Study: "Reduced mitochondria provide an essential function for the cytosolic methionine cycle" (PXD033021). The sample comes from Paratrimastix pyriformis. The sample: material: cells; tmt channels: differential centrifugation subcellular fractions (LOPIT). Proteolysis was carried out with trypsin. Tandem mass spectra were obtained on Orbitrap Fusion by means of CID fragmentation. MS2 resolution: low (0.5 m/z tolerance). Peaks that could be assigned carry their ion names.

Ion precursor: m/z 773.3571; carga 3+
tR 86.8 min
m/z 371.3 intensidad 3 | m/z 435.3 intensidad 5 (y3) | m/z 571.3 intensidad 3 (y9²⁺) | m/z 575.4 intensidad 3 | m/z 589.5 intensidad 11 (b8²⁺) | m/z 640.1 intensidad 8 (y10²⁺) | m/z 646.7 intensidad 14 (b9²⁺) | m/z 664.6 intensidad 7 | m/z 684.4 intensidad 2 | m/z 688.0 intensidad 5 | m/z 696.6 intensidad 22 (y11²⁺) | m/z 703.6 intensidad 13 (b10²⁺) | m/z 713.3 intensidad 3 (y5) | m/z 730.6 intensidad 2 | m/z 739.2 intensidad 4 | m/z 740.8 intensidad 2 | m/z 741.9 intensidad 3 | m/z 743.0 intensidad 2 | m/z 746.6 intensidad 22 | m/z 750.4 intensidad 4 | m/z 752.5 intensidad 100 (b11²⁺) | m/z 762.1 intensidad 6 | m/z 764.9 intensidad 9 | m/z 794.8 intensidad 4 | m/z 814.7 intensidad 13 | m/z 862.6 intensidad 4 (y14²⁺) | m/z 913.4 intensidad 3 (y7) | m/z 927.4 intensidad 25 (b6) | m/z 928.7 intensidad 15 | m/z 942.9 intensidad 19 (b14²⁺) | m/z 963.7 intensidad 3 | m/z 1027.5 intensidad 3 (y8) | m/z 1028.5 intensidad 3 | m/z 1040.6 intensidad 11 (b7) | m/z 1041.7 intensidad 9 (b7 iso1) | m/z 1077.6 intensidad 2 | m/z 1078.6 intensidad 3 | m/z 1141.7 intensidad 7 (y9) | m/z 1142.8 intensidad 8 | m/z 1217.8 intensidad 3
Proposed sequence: (tmt)-MAYC(cam)GDLHNNVTYDLM(ox)R (almost certain, 99%)
Precursor error: +0.1 ppm | Explained intensity: 66% | Source protein: ornithine carbamoyltransferase (PAPYR_1385, A0ABQ8UXT3) | Organism: Paratrimastix pyriformis | Neutral mass: 2317.049 Da